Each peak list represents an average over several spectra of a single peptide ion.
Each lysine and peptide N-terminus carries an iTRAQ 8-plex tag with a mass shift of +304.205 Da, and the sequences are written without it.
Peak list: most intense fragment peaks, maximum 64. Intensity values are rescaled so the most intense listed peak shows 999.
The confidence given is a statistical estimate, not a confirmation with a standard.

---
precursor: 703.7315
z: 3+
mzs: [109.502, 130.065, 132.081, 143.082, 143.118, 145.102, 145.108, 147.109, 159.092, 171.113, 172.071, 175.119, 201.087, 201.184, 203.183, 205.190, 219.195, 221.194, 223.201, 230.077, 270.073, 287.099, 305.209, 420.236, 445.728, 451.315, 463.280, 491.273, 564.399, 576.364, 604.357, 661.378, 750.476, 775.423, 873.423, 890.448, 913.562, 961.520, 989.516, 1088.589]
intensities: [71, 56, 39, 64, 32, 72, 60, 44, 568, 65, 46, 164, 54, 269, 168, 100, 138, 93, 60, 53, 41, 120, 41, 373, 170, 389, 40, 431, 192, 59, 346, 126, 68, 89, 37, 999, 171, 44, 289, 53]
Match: DALGNDVVAAEWLK
Probability correct: 99%
Molecular formula: C81[13C]14H153N23[15N]2O28
Intensity explained: 73%
Bonds covered: 11 of 13
From protein: Cytochrome b6-f complex iron-sulfur subunit, chloroplastic (petC, Q9ZR03)
Interpreted peaks: 451.315 [y1 +K], 564.399 [y2 +L], 750.476 [y3 +W], 420.236 [b1 +D], 491.273 [b2 +A], 604.357 [b3 +L], 661.378 [b4 +G], 775.423 [b5 +N], 890.448 [b6 +D], 989.516 [b7 +V], 1088.589 [b8 +V], 873.423 [b6-NH3], 463.280 [a2], 576.364 [a3], 961.520 [a7], 143.082 [AA internal], 143.118 [LG-CO internal], 171.113 [LG internal], 172.071 [GN internal], 201.087 [AE internal], 230.077 [ND internal], 287.099 [GND internal], 159.092 [imm. W], 305.209 [whole tag]

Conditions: organism=Arabidopsis thaliana. Fragmentation = HCD.